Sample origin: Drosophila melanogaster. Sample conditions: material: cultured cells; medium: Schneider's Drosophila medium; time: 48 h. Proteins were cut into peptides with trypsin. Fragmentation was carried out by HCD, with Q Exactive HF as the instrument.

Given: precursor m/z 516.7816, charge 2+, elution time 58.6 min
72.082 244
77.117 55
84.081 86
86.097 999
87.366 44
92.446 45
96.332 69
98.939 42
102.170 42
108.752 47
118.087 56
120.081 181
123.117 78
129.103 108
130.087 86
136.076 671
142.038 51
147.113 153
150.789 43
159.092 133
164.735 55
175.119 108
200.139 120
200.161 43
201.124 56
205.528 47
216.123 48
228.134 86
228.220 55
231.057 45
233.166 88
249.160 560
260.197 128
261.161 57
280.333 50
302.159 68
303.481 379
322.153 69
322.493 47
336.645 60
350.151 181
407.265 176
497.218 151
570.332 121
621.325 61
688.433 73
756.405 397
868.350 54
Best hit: YIWYFIK
Estimated probability: 98%
Chemical formula: C56H73N9O10 | Calculated mass: 1031.5480 Da | Precursor error: +0.6 ppm | Intensity explained: 66% | Backbone bonds with an ion: 5 of 6 | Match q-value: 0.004 | Source protein: Protein transport protein Sec31A (Sec31, A0A0B4LEZ1) | Organism: Drosophila melanogaster
Peak annotations: 84.081 (K-NH3 immonium), 86.097 (L/I immonium), 120.081 (F immonium), 129.103 (y1-H2O), 130.087 (y1-NH3), 136.076 (Y immonium), 147.113 (y1), 159.092 (W immonium), 233.166 (internal FI-CO), 249.160 (a2), 260.197 (y2), 261.161 (internal FI), 322.153 (internal WY-CO), 350.151 (internal WY), 407.265 (y3), 497.218 (internal WYF), 570.332 (y4), 756.405 (y5)